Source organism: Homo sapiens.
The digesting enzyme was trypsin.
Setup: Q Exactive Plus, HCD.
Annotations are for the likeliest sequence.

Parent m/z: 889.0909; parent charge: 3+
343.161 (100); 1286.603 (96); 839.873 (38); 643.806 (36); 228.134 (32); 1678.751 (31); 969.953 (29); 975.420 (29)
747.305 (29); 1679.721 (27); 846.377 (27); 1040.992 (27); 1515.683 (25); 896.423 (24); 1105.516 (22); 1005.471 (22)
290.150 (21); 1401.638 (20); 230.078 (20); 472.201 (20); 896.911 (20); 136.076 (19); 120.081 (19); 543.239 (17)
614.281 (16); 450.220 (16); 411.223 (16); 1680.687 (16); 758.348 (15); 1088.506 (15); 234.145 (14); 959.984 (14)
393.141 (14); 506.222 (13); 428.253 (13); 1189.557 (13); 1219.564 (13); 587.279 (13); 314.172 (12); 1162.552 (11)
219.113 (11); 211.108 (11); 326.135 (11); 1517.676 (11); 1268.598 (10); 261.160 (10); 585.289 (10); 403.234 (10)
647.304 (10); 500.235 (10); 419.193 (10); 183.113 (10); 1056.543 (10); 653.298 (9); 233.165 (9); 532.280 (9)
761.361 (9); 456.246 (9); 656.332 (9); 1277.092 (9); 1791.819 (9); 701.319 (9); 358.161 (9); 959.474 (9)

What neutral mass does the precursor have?
M = (m/z − 1.00728) × 3 = 2664.251 Da.

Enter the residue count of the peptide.
23 amino acid residues.

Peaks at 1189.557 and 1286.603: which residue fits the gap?
Between the peaks lies a gap of 97.046, matching proline (P), for which the residue mass is 97.053.

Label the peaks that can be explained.
- 343.16: b3
- 1286.60: y11
- 839.87: y14^2
- 643.81: y11^2
- 228.13: b2
- 1678.75: y14
- 969.95: y16^2
- 975.42: y8
- 747.31: y6
- 846.38: y7
- 1040.99: y18^2
- 1515.68: y13
- 896.42: y15^2
- 1105.52: y19^2
- 1005.47: y17^2
- 290.15: internal AAF
- 1401.64: y12
- 230.08: internal ND
- 472.20: internal NDLE
- 136.08: imm. Y
- 120.08: imm. F
- 450.22: y4
- 758.35: y13^2
- 1088.51: y9
- 234.15: y2
- 393.14: internal YND
- 506.22: internal IYND
- 428.25: a4
- 1189.56: y10
- 1219.56: y21^2
- 587.28: y5
- 314.17: internal LEA
- 219.11: internal AF
- 211.11: b2-17
- 326.14: b3-17
- 1268.60: y11-18
- 261.16: internal FI
- 585.29: b5
- 403.23: internal AAFI
- 419.19: internal EAAF
- 233.17: internal FI-28
- 456.25: b4
- 656.33: b6
- 1791.82: y15
- 701.32: y12^2
- 358.16: internal DLE

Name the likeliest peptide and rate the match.
1. INDLEAAFIYNDPTLEVC[Carbamidomethyl]HSESK	0.99

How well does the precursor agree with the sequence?
The expected m/z is 889.0865, making the error +4.9 ppm.

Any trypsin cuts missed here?
There are none.

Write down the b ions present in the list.
b2, b3, b4, b5 and b6.

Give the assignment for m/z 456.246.
The peak at m/z 456.246 comes from b4, that is, the first 4 residues (INDL), charge 1+.